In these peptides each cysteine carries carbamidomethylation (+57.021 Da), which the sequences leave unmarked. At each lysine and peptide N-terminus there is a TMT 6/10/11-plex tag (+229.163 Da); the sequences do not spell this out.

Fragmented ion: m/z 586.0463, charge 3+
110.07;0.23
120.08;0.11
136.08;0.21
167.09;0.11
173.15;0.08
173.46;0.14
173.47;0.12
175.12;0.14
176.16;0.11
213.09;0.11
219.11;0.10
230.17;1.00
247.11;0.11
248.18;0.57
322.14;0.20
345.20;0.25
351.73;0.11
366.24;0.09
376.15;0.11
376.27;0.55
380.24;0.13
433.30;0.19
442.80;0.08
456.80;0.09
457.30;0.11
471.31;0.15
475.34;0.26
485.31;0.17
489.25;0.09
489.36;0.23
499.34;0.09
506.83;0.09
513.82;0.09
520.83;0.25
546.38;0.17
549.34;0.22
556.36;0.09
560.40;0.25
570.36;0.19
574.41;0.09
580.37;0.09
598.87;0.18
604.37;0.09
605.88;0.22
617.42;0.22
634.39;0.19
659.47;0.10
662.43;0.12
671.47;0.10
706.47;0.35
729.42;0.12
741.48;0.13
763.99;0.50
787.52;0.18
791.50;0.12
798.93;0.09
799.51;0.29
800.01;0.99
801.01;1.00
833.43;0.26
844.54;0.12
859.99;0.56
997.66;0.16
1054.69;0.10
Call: no peptide assigned
Neutral mass: 1755.117 Da

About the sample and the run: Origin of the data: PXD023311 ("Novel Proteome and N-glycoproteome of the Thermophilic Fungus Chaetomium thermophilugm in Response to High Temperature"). Species sampled: Thermochaetoides thermophila. Recorded for this sample: strain: CGMCC 3.17990; material: mycelium; medium: CCM medium; time: 3 days growth; temperature: 30, 50 and 55 °C mixed in one TMT set; fraction: 17. The proteins were cleaved with trypsin. The fragmentation method was HCD, and the measurements were made on Q Exactive Plus.